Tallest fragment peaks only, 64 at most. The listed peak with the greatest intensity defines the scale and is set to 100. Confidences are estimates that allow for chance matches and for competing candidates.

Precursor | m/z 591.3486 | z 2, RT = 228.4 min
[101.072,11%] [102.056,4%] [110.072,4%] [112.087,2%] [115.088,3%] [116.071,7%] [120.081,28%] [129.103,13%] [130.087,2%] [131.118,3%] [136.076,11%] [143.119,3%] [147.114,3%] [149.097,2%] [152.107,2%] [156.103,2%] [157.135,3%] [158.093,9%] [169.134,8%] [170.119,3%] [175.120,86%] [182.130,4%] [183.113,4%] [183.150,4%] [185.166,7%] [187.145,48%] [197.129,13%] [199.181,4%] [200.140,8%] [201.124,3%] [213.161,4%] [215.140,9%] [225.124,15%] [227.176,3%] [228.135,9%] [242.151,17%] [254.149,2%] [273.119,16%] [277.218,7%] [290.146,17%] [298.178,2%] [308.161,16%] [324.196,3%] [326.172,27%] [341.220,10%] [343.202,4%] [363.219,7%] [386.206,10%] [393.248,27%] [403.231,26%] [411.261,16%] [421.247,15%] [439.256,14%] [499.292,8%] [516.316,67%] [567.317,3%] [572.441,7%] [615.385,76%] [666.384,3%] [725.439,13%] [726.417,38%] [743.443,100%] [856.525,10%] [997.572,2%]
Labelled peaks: imm. Q at 101.072; imm. R-17 at 112.087; y1-17 at 158.093; y1 at 175.120; internal-VL-28 at 185.166; internal-LT-28 at 187.145; a2 at 197.129; internal-LL-28 at 199.181; internal-QV-28 at 200.140; internal-VL at 213.161; internal-LT at 215.140; b2 at 225.124; internal-LL at 227.176; internal-QV at 228.135; internal-IQ at 242.151; y2-17 at 273.119; y2 at 290.146; a3 at 298.178; b3-18 at 308.161; b3 at 326.172; internal-IQV at 341.220; y6-18^2 at 363.219; y3-17 at 386.206; y3 at 403.231; a4 at 411.261; b4-18 at 421.247; b4 at 439.256; y4-17 at 499.292; y4 at 516.316; b5 at 567.317; y5 at 615.385; b6 at 666.384; y6-18 at 725.439; y6-17 at 726.417; y6 at 743.443; y7 at 856.525
Assignment: [Gln->pyro-Glu]-QLTIQVLLDR
Confidence in the match: secure, 99%
Mods: cyclisation to pyroglutamate on the N-terminus | Chemical formula: C53H92N14O16 | Error: +0.9 ppm | Matched intensity: 81% | Source protein: Vacuolar protein sorting-associated protein 16 homolog (VPS16, Q9H269) | Taxon: Homo sapiens

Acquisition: Source species: Homo sapiens. Recorded for this sample: strain: HUVEC (primary human umbilical vein endothelial cells); material: endothelial cells; treatment: interleukin 1-beta; extract: nuclear protein fraction; method: label-free DDA, Q Exactive. Peptides were generated by digestion with trypsin. For these spectra the fragmentation method was HCD.